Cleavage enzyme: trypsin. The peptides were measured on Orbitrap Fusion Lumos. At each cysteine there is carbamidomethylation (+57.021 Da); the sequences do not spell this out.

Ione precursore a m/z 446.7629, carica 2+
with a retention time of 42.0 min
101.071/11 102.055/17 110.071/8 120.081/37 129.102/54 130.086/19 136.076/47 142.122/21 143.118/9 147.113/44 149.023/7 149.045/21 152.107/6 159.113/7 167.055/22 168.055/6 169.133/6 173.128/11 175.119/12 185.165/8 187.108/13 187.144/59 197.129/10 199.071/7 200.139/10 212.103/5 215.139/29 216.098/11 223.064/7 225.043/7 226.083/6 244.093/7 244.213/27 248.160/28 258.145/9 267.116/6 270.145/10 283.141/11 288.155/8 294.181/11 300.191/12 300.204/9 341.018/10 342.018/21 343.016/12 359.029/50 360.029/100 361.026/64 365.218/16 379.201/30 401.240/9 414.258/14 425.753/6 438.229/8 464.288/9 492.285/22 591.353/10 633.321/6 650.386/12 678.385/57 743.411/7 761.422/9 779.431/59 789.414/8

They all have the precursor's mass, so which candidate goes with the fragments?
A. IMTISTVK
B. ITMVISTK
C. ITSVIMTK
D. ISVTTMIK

It's C: ITSVIMTK. Tally of matched b and y ions: 2 for A, 5 for B, 9 for C and 6 for D.

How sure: firm, 99%
Ions assigned: {"y1": 147.11, "y2": 248.16, "y3": 379.20, "y4": 492.29, "y5": 591.35, "y6": 678.39, "y7": 779.43, "b2": 215.14, "b4": 401.24, "y1-H2O": 129.10, "y1-NH3": 130.09, "y7-H2O": 761.42, "b2-H2O": 197.13, "a2": 187.14, "internal TSV-H2O": 270.15, "internal TSV": 288.16, "internal SVI": 300.19}